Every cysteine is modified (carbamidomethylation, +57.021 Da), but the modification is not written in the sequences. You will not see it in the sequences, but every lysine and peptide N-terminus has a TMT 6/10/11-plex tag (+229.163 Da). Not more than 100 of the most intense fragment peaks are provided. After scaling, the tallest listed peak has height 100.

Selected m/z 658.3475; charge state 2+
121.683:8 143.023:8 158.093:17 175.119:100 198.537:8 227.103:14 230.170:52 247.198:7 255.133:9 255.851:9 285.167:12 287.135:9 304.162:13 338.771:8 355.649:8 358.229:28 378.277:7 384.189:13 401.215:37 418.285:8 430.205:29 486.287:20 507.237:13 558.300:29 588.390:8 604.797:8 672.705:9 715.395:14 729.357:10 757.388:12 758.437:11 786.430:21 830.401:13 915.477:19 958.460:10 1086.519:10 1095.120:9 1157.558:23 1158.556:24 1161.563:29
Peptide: QQTQAEPER
Match probability: 99%
Runners-up: none close
Molecular formula: C51[13C]4H91N16[15N]O20 | Calculated mass: 1314.6731 Da | Precursor error: +5.6 ppm | Intensity explained: 58% | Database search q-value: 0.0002 | Protein: Autophagy-related protein 9A (Atg9a, Q68FE2) | Location: 719-727 | Protein's organism: Mus musculus | Measured neutral mass: 1314.680 Da | Residues the ladder does not order: none
Interpreted peaks:
y1-NH3: 158.093
y1: 175.119
internal-EP: 227.103
cleaved tag: 230.170
y2-NH3: 287.135
y2: 304.162
b1: 358.229
y3-NH3: 384.189
y3: 401.215
b2: 486.287
b4: 715.395
y6: 729.357
a5: 758.437
b5: 786.430
y7: 830.401
b6: 915.477
y8: 958.460

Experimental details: organism=Mus musculus. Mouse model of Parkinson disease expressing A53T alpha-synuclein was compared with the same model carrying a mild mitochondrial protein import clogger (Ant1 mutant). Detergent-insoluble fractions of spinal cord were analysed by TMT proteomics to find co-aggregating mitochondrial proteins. Sample details: material: spinal cord, Triton X-100 insoluble fraction; extract: 0.5% Triton X-100 insoluble fraction. The peptides result from digestion with trypsin. Measurements were performed with Orbitrap Fusion Lumos as the instrument.